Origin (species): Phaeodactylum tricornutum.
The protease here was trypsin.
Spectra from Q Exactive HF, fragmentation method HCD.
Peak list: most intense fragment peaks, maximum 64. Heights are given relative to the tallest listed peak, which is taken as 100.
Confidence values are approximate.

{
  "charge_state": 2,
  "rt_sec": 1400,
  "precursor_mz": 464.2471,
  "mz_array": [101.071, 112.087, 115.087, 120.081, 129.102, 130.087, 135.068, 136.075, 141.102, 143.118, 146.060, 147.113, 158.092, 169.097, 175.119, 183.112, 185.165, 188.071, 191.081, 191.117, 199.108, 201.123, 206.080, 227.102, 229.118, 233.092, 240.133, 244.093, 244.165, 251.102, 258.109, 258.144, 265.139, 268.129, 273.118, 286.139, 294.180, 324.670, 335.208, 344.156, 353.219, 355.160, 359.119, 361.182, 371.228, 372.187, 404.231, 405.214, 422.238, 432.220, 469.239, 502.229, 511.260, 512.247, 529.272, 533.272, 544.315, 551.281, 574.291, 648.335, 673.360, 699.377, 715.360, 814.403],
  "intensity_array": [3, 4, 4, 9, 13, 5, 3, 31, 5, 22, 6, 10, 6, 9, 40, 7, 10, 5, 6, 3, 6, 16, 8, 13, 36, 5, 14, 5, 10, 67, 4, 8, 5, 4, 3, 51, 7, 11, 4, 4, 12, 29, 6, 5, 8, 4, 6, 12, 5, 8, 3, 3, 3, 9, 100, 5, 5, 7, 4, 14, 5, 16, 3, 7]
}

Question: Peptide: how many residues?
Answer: A total of 9 residues.

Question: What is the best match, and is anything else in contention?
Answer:
1) LDGIPAADR (confidence 0.99)

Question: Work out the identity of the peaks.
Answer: immonium R-NH3 at 112.087, internal-PA-CO at 141.102, y1-NH3 at 158.092, internal-PA at 169.097, y1 at 175.119, a2 at 201.123, b2 at 229.118, internal-PAA at 240.133, internal-AAD at 258.109, a3 at 258.144, y5 2+ at 265.139, b3-H2O at 268.129, y2-NH3 at 273.118, b3 at 286.139, y3-NH3 at 344.156, internal-IPAA at 353.219, internal-PAAD at 355.160, y3 at 361.182, y4 at 432.220, y5-H2O at 511.260, y5-NH3 at 512.247, y5 at 529.272, y7 at 699.377, y8 at 814.403

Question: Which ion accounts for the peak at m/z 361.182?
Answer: Assignment for m/z 361.182: y3, i.e. the last 3 residues (ADR), charge 1+.

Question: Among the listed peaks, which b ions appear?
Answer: b2 and b3.